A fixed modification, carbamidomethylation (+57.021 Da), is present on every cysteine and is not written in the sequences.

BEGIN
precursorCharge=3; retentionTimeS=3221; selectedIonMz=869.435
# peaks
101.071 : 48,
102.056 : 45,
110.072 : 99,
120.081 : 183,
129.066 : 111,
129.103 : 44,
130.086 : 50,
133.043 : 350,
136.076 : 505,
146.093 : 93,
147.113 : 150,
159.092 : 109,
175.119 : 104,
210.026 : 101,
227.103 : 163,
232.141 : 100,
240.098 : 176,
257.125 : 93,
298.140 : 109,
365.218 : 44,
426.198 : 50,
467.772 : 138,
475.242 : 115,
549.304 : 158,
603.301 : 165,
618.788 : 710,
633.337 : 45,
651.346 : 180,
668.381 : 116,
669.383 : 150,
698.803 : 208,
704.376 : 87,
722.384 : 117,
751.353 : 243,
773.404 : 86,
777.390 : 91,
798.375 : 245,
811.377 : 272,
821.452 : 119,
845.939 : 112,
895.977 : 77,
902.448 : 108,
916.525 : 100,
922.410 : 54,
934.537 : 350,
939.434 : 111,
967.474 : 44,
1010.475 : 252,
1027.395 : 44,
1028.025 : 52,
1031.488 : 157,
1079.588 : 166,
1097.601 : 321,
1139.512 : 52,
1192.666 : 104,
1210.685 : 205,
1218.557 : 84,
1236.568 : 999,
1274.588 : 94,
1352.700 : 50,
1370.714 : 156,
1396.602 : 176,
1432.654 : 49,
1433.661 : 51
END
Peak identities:
- y11, 1236.57
- y11++, 618.79
- immonium Y, 136.08
- b11, 934.54
- immonium C(cam), 133.04
- b12, 1097.60
- y7, 811.38
- y9, 1010.48
- y12++, 698.80
- b13, 1210.69
- immonium F, 120.08
- y6, 651.35
- y12, 1396.60
- b12-H2O, 1079.59
- int. PE, 227.10
- b14, 1370.71
- y1, 147.11
- b10, 821.45
- b9, 722.38
- y8, 939.43
- int. PEA, 298.14
- b13-H2O, 1192.67
- b11-H2O, 916.53
- b9-H2O, 704.38
- y11-H2O, 1218.56
- y8-NH3, 922.41
- y10, 1139.51
- y1-NH3, 130.09
- int. PEAQ, 426.20
- b14-H2O, 1352.70
- immonium Q, 101.07
- y6-H2O, 633.34
- immonium E, 102.06
- y3, 365.22
- y1-H2O, 129.10
Ranked matches:
- GPLGSGPGVVLYLCPEAQCGQTFAK - near certain
Mods: only the fixed ones
Monoisotopic mass: 2605.2669 Da
Share of listed intensity explained: 67%
Bonds covered: 13 of 24
Protein: Zinc finger X-linked protein ZXDB (ZXDB, P98169)
Location: 260-284
Species: Homo sapiens
Order taken from the database: G1-V9, G20-T22, F23-A24

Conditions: Sample: Homo sapiens. U2OS cells expressing lysine-deficient tagged SUMO; SUMO conjugates purified, digested, SUMO-modified peptides enriched and analysed unfractionated and in fractions by nanoLC-MS/MS on a Q Exactive HF. Sample details: strain: U2OS; material: cells; method: Q Exactive HF; fraction: F5. Protease: trypsin. The method of fragmentation was HCD.